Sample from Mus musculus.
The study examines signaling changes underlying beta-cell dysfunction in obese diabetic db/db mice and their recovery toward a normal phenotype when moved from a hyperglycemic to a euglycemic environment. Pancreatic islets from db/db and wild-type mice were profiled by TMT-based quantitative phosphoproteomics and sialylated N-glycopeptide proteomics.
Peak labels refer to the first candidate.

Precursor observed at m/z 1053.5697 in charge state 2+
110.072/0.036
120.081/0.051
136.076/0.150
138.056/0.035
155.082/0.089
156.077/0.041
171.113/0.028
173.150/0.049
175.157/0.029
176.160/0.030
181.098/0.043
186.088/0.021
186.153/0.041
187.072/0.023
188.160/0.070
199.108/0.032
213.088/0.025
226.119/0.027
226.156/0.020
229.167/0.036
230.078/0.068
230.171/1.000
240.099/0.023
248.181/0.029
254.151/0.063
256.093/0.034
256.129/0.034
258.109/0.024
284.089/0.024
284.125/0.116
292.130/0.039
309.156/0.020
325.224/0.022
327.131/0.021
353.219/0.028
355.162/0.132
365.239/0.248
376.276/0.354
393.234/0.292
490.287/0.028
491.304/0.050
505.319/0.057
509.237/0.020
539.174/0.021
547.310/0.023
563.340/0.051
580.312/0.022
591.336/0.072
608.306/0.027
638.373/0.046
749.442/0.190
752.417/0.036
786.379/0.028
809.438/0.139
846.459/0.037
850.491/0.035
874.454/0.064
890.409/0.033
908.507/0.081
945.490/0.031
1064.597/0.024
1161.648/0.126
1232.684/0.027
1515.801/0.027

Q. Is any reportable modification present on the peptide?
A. Yes. Present: a TMT 6/10/11-plex tag on the N-terminus, deamidation on N15 and a TMT 6/10/11-plex tag on K16.

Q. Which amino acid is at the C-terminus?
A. Lysine, i.e. K.

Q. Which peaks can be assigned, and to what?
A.
376.276 → y1
491.304 → y2
638.373 → y3
752.417 → y4
809.438 → y5
908.507 → y6
1064.597 → y8
1161.648 → y9
1232.684 → y10
1515.801 → y13
393.234 → b1
490.287 → b2
591.336 → b3
874.454 → b6
945.490 → b7
365.239 → a1
563.340 → a3
846.459 → a6
155.082 → PG internal
171.113 → PT-CO internal
181.098 → PT-H2O internal
187.072 → GE internal
199.108 → PT internal
226.119 → APG internal
240.099 → GEA-H2O internal
254.151 → PGV internal
256.129 → TPG internal
258.109 → GEA internal
284.125 → PGE internal
353.219 → PGVV internal
355.162 → PGEA internal
509.237 → PGEAPG internal
120.081 → F immonium
136.076 → Y immonium
230.171 → tag ion

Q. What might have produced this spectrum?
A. (+229.16)-YPTPGEAPGVVGNFN(+0.98)K(+229.16)
Estimated probability: 99%